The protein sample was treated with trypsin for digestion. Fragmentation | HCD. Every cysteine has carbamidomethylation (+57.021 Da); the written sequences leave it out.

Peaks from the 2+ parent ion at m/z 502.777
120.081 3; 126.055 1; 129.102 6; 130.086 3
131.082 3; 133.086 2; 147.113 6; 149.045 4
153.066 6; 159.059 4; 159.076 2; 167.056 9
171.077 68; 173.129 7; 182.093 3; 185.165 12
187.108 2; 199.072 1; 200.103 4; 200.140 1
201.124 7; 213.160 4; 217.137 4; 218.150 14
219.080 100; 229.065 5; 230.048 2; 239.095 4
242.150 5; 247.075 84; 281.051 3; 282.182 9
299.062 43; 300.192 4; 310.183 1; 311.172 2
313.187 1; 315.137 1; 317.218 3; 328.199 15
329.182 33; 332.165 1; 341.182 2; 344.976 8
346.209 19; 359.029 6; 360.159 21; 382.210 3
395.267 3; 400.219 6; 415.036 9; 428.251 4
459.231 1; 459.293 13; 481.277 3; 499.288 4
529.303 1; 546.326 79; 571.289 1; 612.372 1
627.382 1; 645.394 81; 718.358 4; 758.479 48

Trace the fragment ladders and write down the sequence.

The precursor at m/z 502.777 with charge 2+ has a neutral mass of 1003.539 Da.

For the y series, read from the C-terminus and start from water plus a proton (19.018):
y1 147.113: +128.095 = K
y2 218.150: +71.037 = A
y3 346.209: +128.059 = Q
y4 459.293: +113.084 = L/I
y5 546.326: +87.033 = S
y6 645.394: +99.068 = V
y7 758.479: +113.085 = L/I
Last y ion to MH+: 246.07 = possibly D + M

b series, N-terminal end first, starting from the mass of a proton (1.007):
b2 247.075: +246.068 = possibly D + M
b3 360.159: +113.084 = L/I
b4 459.231: +99.072 = V

The steps fix [246.068 Da]LVSLQAK, where a mass stands for residues that they leave open. L = Leu or Ile.

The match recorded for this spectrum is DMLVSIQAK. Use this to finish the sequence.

- DM: calculated 246.067, observed 246.068
Whole peptide: calculated 1003.537 Da, measured 1003.539.

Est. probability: 99%
Peak assignments: 219.08 a2, 247.08 b2, 645.39 y6, 546.33 y5, 758.48 y7, 329.18 y3-17, 360.16 b3, 346.21 y3, 328.20 y3-18, 218.15 y2, 459.29 y4, 185.17 internal-LV-28, 282.18 internal-LVS-18, 201.12 y2-17, 400.22 internal-SIQA, 129.10 y1-18, 147.11 y1, 229.07 b2-18, 242.15 internal-IQ, 300.19 internal-LVS, 213.16 internal-LV, 200.10 internal-QA, 428.25 internal-VSIQ, 130.09 y1-17, 187.11 internal-VS, 313.19 internal-IQA, 332.17 a3, 459.23 b4, 529.30 y5-17, 627.38 y6-18, 200.14 y2-18